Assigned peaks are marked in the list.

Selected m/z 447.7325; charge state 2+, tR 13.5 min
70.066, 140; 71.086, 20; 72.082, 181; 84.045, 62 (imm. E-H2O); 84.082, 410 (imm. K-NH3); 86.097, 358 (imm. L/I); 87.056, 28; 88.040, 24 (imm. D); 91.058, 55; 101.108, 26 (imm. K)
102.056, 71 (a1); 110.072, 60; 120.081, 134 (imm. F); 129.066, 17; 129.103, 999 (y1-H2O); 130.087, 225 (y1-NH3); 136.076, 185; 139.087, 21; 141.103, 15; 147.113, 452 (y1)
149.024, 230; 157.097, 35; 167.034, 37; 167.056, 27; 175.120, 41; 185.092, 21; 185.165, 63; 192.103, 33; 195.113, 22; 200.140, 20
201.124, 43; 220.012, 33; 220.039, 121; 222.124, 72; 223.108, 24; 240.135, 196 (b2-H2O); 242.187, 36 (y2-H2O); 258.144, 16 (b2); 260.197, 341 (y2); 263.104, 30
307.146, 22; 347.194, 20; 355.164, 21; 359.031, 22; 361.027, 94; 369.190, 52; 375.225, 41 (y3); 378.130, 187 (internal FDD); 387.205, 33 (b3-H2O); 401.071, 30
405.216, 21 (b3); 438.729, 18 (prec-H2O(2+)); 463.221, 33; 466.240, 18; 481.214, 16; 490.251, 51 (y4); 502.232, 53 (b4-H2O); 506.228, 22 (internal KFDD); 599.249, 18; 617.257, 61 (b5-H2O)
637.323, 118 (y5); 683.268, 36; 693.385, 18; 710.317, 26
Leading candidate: EKFDDIK (99%)
Mods: none
Calculated monoisotopic mass: 893.4494 Da
Precursor mass error: +1.1 ppm
Bonds covered: 5 of 6
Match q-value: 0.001
Species: Plasmodium falciparum
Observed mass: 893.450 Da

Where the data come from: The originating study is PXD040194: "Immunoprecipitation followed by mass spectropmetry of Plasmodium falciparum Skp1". The analysed material came from Plasmodium falciparum 3D7. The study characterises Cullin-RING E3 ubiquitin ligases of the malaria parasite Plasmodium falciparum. Peptides were produced with trypsin as the protease. Recorded with HCD fragmentation (instrument: Q Exactive HF).